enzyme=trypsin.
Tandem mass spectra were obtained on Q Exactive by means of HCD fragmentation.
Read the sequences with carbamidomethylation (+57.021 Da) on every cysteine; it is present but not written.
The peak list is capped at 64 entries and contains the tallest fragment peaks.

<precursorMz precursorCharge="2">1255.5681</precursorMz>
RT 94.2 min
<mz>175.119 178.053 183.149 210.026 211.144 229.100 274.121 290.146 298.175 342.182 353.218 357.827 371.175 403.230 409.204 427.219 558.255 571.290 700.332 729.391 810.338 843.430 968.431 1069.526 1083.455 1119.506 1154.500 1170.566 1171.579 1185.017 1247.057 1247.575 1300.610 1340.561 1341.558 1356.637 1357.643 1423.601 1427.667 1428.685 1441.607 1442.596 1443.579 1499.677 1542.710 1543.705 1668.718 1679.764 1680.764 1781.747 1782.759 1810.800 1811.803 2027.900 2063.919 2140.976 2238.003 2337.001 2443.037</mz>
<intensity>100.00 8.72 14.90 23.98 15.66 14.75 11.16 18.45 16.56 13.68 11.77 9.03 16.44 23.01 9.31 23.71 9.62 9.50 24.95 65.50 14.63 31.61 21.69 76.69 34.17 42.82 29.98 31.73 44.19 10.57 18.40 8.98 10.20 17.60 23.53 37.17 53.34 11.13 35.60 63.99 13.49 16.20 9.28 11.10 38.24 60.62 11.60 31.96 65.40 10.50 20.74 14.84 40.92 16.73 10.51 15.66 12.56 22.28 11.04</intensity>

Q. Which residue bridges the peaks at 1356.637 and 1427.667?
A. The gap is 71.030, which matches alanine (A), residue mass 71.037.

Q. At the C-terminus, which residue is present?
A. That is arginine (R).

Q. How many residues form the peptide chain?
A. Number of residues: 23.

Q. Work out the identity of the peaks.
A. 175.119: y1; 183.149: PI-CO internal; 211.144: PI internal; 229.100: MP internal; 274.121: b3; 290.146: y2; 298.175: PIS internal; 342.182: MPI internal; 371.175: b4; 403.230: y3; 427.219: PISE internal; 558.255: PISEM internal; 571.290: b6; 700.332: b7; 729.391: y6; 843.430: y7; 968.431: b9; 1069.526: y9; 1083.455: b10; 1154.500: b11; 1170.566: y10; 1171.579: y10 13C; 1247.057: parent-NH3^2; 1340.561: b13; 1341.558: b13 13C; 1356.637: y12; 1357.643: y12 13C; 1423.601: b14-H2O; 1427.667: y13; 1441.607: b14; 1542.710: y14; 1543.705: y14 13C; 1679.764: y15; 1781.747: b17; 1782.759: b17 13C; 1810.800: y16

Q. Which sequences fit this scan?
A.
1. AAMPISEMHDAGETPENPTQLDR (99%)

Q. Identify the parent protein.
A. Uncharacterized protein (LtaPh_1912651, A0A640KEC3, Leishmania tarentolae), residues 839 to 861.

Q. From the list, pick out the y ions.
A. y1, y2, y3, y6, y7, y9, y10, y12, y13, y14, y15 and y16.